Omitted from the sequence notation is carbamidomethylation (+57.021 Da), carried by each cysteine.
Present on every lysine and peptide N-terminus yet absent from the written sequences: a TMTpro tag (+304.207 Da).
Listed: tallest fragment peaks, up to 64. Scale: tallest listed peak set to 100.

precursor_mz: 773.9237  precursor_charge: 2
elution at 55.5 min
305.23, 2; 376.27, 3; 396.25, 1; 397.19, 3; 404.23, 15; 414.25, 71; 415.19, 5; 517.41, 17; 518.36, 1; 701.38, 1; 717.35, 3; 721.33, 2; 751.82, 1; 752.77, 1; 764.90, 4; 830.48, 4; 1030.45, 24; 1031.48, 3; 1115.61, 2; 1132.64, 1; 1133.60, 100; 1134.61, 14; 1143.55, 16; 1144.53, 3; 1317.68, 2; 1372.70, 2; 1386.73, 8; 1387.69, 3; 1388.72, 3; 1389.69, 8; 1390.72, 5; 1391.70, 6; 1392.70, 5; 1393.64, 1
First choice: VLPSETSDPAAR
How sure: high
Alternative assignments: nothing close
Molecular formula: C60[13C]7H112N16[15N]2O23
Calculated mass: 1545.8323 Da
Precursor mass error: +0.3 ppm
Measured neutral mass: 1545.833 Da
Stretches of unproven order: P3-S4, T6-D8, P9-A11
Assignments:
- a1, 376.27
- y4-H2O, 396.25
- y4-NH3, 397.19
- b1, 404.23
- y4, 414.25
- y4+i, 415.19
- b2, 517.41
- b2+i, 518.36
- b4, 701.38
- y7, 717.35
- precursor-H2O²⁺, 764.90
- b5, 830.48
- y10, 1030.45
- y10+i, 1031.48
- b8-H2O, 1115.61
- b8, 1133.60
- b8+i, 1134.61
- y11, 1143.55
- y11+i, 1144.53
- b11, 1372.70

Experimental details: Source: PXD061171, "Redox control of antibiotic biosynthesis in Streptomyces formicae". Sampled organism(s): Streptomyces formicae. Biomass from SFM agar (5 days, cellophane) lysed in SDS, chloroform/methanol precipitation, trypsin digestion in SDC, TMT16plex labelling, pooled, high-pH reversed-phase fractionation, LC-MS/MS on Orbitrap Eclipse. The sample: material: whole-cell biomass; medium: SFM agar; time: 5 days growth. Digestion of the proteins employed trypsin. Mass spectrometer: Orbitrap Eclipse. Fragmentation method: CID. Fragment tolerance: 0.5 m/z.